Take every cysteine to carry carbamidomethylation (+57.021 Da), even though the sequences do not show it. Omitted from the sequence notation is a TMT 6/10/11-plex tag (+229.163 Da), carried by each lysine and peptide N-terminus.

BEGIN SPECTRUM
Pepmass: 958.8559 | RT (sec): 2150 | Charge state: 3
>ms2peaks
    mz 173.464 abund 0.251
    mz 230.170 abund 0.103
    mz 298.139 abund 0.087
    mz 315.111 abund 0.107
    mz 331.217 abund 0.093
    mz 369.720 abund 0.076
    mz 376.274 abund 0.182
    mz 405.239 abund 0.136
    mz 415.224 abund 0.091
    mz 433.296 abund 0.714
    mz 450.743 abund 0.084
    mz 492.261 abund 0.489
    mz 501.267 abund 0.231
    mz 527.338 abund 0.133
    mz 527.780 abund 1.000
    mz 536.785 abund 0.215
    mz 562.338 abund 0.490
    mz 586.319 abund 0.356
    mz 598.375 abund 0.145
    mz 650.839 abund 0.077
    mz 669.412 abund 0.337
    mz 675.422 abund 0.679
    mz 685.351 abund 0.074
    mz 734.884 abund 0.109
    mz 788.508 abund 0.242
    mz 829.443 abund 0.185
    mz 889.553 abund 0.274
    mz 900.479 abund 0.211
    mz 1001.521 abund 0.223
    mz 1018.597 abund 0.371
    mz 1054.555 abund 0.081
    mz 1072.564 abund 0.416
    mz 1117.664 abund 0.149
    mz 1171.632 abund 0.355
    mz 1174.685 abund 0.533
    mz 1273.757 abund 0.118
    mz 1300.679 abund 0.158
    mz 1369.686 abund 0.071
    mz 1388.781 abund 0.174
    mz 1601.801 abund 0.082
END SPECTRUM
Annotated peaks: [(376.274, "y1"), (433.296, "y2"), (562.338, "y3"), (675.422, "y4"), (788.508, "y5"), (889.553, "y6"), (1018.597, "y7"), (1117.664, "y8"), (1174.685, "y9"), (1273.757, "y10"), (1388.781, "y11"), (331.217, "b1"), (527.338, "b3"), (598.375, "b4"), (669.412, "b5"), (829.443, "b6"), (900.479, "b7"), (1001.521, "b8"), (1072.564, "b9"), (1171.632, "b10"), (1300.679, "b11"), (1601.801, "b14"), (1054.555, "b9-H2O"), (1369.686, "b12-H2O"), (230.170, "intact tag")]
Peptide candidates:
- TPVAACATAVESVDVGVETILEGK - near certain
Chemical formula: C119[13C]8H214N28[15N]2O42S; Intensity explained: 66%; Stretches of unproven order: P2-V3, S12-V13

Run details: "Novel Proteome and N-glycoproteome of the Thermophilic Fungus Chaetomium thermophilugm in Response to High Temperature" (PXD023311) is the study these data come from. This one is from Thermochaetoides thermophila. Experimental condition: strain: CGMCC 3.17990; material: mycelium; medium: CCM medium; time: 3 days growth; temperature: 30, 50 and 55 °C mixed in one TMT set; fraction: 15. Protein cleavage by trypsin. Instrument: Q Exactive Plus; fragmentation: HCD.